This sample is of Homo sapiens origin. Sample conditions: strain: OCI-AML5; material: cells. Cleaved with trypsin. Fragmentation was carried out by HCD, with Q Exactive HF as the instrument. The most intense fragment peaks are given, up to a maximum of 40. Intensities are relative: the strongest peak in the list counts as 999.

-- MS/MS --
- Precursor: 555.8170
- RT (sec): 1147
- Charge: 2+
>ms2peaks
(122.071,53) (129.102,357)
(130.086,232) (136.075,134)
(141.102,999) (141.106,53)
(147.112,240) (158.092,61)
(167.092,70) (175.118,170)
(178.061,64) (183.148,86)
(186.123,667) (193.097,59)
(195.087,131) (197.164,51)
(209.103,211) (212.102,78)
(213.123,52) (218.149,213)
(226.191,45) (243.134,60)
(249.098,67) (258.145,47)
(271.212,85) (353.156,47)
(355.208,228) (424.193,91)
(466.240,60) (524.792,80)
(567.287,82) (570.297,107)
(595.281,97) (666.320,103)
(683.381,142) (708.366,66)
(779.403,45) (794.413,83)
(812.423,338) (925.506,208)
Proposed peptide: (+57.02)-KIEISQHAK
How sure: fairly confident
Molecular formula: C48H83N15O15
Calculated monoisotopic mass: 1109.6193 Da
Error: +0.1 ppm
Share of listed intensity explained: 56%
Bonds covered: 7 of 8
Protein's organism: Homo sapiens
Measured neutral mass: 1109.619 Da
Fragment annotation:
186.12 b1
129.10 y1-H2O
812.42 y7
147.11 y1
130.09 y1-NH3
355.21 y3
218.15 y2
209.10 internal-HA
925.51 y8
683.38 y6
570.30 y5
424.19 internal-SQHA
271.21 a2
794.41 y7-H2O
243.13 internal-IE
466.24 y4-NH3
353.16 internal-SQH